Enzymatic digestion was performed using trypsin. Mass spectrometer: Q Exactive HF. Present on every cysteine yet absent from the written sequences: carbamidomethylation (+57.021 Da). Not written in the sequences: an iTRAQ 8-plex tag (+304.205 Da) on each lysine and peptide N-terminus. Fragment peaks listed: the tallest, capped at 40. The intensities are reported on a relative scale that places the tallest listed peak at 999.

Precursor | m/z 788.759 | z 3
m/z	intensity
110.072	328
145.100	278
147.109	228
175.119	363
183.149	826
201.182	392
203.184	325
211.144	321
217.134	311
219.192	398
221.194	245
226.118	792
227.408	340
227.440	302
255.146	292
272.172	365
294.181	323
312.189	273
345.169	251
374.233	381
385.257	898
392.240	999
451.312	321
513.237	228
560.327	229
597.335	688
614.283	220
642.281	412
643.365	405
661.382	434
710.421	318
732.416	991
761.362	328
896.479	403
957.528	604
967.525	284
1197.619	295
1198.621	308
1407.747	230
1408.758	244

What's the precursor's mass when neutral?
Neutral mass = 3 × (m/z − 1.00728) = 2363.255 Da.

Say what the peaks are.
175.119  y1
272.172  y2
385.257  y3
597.335  y5
710.421  y6
896.479  y8
967.525  y9
1197.619  y11
1407.747  y13
392.240  b1
560.327  b3
661.382  b4
732.416  b5
957.528  b7
255.146  y2-NH3
643.365  b4-H2O
183.149  int(PL-CO)
211.144  int(PL)
226.118  int(PQ)
294.181  int(PLT-H2O)
312.189  int(PLT)
1198.621  y11+i
1408.758  y13+i

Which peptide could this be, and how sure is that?
SPATAPQPLTEAGELPDLPR
Est. probability: 99%
Competing matches: none close

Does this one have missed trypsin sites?
It has none.

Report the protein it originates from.
Tankyrase 1-binding protein C-terminal domain-containing protein (A0A8C2R093), residues 384 to 403; number of other genes with the same peptide: 7.

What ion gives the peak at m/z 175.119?
Ion: y1. m/z: 175.119. Corresponds to the last residue (R), charge 1+.

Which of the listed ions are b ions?
b1, b3, b4, b5 and b7.